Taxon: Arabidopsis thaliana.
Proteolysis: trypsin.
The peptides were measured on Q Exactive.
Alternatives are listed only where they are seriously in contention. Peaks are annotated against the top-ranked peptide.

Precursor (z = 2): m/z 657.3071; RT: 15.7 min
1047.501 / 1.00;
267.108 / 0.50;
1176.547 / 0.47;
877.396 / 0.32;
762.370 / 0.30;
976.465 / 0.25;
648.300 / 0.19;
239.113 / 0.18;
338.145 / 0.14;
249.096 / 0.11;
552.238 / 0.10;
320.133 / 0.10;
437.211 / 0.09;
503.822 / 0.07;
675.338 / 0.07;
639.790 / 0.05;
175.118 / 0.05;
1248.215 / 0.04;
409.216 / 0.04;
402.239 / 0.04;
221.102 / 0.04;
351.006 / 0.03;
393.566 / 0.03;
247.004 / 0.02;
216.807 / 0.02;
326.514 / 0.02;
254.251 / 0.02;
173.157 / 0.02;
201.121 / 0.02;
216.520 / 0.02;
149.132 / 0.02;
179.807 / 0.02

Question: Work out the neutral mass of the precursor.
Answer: That works out to 1312.600 Da: (m/z − 1.00728) × 2.

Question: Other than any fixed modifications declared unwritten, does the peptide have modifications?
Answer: No modifications to list.

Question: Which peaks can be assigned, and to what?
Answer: y1 +R 175.12 | y6 675.34 | y7 +S 762.37 | y8 +D 877.40 | y9 +V 976.47 | y10 +A 1047.50 | y11 +E 1176.55 | b2 +HE 267.11 | b3 +A 338.15 | b4 +V 437.21 | b5 +D 552.24 | b2-H2O 249.10 | b3-H2O 320.13 | a2 239.11 | a4 409.22 | precursor-H2O++ 648.30

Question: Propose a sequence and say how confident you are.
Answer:
1. HEAVDSSGENIR | 99%

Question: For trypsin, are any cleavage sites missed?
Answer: There are none.

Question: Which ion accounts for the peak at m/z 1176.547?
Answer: The ion observed at m/z 1176.547 is y11. It represents the last 11 residues (EAVDSSGENIR), charge 1+.